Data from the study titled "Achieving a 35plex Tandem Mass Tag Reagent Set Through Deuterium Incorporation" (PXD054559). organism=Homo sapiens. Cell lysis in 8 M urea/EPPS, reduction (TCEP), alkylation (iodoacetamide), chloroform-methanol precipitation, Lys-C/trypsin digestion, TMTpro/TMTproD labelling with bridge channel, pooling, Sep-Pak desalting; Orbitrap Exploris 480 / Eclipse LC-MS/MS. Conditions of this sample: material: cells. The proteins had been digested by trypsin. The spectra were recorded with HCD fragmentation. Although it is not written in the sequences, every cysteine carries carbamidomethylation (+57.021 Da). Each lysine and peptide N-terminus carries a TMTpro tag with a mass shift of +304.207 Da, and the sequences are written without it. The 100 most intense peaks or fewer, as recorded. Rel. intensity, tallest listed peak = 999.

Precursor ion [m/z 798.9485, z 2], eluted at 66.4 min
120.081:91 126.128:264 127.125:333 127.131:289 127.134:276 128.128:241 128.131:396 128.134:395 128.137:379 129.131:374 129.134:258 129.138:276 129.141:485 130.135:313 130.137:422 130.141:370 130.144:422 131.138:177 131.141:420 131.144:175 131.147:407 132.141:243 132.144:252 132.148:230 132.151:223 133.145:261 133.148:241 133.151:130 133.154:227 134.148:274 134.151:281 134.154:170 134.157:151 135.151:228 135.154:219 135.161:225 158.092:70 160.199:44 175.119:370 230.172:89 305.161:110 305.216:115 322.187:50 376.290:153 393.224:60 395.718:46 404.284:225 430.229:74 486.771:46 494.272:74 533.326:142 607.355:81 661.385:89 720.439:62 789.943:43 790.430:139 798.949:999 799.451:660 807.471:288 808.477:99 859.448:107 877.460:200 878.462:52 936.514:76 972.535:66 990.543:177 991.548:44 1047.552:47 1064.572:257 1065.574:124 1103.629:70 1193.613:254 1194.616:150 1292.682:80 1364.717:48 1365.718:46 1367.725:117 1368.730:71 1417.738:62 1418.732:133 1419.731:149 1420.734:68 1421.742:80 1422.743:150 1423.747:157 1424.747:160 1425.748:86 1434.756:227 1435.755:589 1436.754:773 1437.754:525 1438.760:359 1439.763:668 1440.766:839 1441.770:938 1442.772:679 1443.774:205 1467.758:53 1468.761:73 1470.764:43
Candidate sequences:
1. VEQESLLTAFR	confident
PTMs: only the fixed ones; From protein: Ataxin-10 (ATXN10, Q9UBB4); Protein's organism: Homo sapiens; Neutral mass: 1595.882 Da; Residues whose order the peaks leave open: none
Identified fragments: Imm-F at 120.081 | reporter at 126.128 | reporter at 127.125 | reporter at 127.131 | reporter at 127.134 | reporter at 128.128 | reporter at 128.131 | reporter at 128.134 | reporter at 128.137 | reporter at 129.131 | reporter at 129.134 | reporter at 129.138 | reporter at 129.141 | reporter at 130.135 | reporter at 130.137 | reporter at 130.141 | reporter at 130.144 | reporter at 131.138 | reporter at 131.141 | reporter at 131.144 | reporter at 131.147 | reporter at 132.141 | reporter at 132.144 | reporter at 132.148 | reporter at 132.151 | reporter at 133.145 | reporter at 133.148 | reporter at 133.151 | reporter at 133.154 | reporter at 134.148 | reporter at 134.151 | reporter at 134.154 | reporter at 134.157 | reporter at 135.151 | reporter at 135.154 | reporter at 135.161 | y1-NH3 at 158.092 | y1 at 175.119 | y2-NH3 at 305.161 | whole tag at 305.216 | y2 at 322.187 | a1 at 376.290 | y3 at 393.224 | b1 at 404.284 | y4 at 494.272 | b2 at 533.326 | y5 at 607.355 | b3 at 661.385 | y6 at 720.439 | p-H2O^2 at 789.943 | b4 at 790.430 | p^2 at 798.949 | p^2 isotope at 799.451 | y7 at 807.471 | y7 isotope at 808.477 | b5-H2O at 859.448 | b5 at 877.460 | b5 isotope at 878.462 | y8 at 936.514 | b6-H2O at 972.535 | b6 at 990.543 | b6 isotope at 991.548 | y9-NH3 at 1047.552 | y9 at 1064.572 | y9 isotope at 1065.574 | b7 at 1103.629 | y10 at 1193.613 | y10 isotope at 1194.616